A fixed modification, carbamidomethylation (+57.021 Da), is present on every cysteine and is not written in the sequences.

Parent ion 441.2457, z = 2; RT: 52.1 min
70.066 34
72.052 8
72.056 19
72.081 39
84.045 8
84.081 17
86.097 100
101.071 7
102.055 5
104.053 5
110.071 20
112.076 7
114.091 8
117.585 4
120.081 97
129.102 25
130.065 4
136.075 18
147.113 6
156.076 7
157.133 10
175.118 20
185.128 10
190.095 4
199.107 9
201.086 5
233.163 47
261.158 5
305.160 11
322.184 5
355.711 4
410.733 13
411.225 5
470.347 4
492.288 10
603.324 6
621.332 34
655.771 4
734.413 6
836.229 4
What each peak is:
m/z 175.118: y_1 +R
m/z 322.184: y_2 +F
m/z 492.288: y_4 +AV
m/z 621.332: y_5 +E
m/z 734.413: y_6 +I
m/z 261.158: b_2 +FI
m/z 305.160: y_2-NH3
m/z 603.324: y_5-H2O
m/z 233.163: a_2
m/z 201.086: internal EA
m/z 72.081: immonium V
m/z 84.045: immonium E-H2O
m/z 86.097: immonium L/I
m/z 102.055: immonium E
m/z 120.081: immonium F
Likeliest peptide: FIEAVFR (prob. 0.95)
Calculated mass: 880.4807 Da; Protein: DNA-binding transcriptional regulator, tetR-type (NITMOv2_4232, A0A0K2GI50); Location: 85-91; Protein's organism: Nitrospira moscoviensis; Precursor neutral mass: 880.477 Da

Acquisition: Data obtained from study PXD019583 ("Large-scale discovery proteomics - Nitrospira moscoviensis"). This one is from Nitrospira moscoviensis. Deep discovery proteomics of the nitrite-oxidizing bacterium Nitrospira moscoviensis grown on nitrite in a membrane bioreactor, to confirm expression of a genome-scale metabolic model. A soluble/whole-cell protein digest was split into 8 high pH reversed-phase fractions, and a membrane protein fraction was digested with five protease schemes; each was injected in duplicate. Experimental condition: run type: fraction series; strain: M-1; genome: NZ_CP011801.1; material: cells; medium: NOB mineral salts medium with nitrite; setting: membrane bioreactor, steady state; extract: soluble protein fraction, high pH reversed-phase fractionated; fraction: high pH fraction 6. Digestion of the proteins employed trypsin. The experiment used Q Exactive as its mass spectrometer.